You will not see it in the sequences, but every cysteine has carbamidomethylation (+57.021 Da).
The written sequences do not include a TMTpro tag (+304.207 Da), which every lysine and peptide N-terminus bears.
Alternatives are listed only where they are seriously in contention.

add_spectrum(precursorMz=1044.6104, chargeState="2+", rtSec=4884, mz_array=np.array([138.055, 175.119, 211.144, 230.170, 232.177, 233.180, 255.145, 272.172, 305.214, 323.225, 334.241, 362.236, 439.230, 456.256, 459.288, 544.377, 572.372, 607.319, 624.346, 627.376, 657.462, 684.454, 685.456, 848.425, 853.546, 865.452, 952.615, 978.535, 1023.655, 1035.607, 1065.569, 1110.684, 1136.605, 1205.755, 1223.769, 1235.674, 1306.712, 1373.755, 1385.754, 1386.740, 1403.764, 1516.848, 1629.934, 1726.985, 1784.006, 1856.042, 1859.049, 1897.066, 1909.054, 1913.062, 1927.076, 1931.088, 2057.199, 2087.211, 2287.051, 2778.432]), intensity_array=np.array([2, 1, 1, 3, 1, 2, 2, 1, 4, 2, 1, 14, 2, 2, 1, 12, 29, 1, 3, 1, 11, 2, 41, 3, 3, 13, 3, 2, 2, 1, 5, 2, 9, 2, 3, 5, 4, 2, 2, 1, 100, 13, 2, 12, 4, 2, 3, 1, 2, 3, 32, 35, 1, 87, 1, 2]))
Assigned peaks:
175.119 → y1
272.172 → y2
456.256 → y4
624.346 → y6
865.452 → y9
978.535 → y10
1065.569 → y11
1136.605 → y12
1235.674 → y13
1306.712 → y14
1403.764 → y15
1516.848 → y16
1629.934 → y17
1726.985 → y18
362.236 → b1
459.288 → b2
572.372 → b3
685.456 → b4
853.546 → b6
952.615 → b7
1023.655 → b8
1110.684 → b9
1223.769 → b10
255.145 → y2-NH3
439.230 → y4-NH3
607.319 → y6-NH3
848.425 → y9-NH3
1385.754 → y15-H2O
1386.740 → y15-NH3
1205.755 → b10-H2O
334.241 → a1
544.377 → a3
657.462 → a4
1035.607 → p-H2O++
211.144 → int PI
305.214 → cleaved tag
Possible identities:
1. GPIIPAVASLPGSPAPSPR | near certain
Modifications: only the fixed ones; Calculated monoisotopic mass: 2087.2064 Da; Mass error: -0.1 ppm; Bond coverage: 14 of 18; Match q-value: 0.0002; Observed mass: 2087.206 Da; Residues the ladder does not order: P11-S13, P14-A15, P16-S17

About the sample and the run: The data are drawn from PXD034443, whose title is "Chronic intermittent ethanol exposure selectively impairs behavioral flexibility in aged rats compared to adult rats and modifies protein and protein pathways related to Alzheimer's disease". The sample was prepared from Rattus norvegicus. Sample details: material: hippocampus; time: aged (70 weeks old at start); tmt mix: ethanol gavage and water gavage rats; fraction: 16. Digested with trypsin. MS/MS acquired on Q Exactive HF.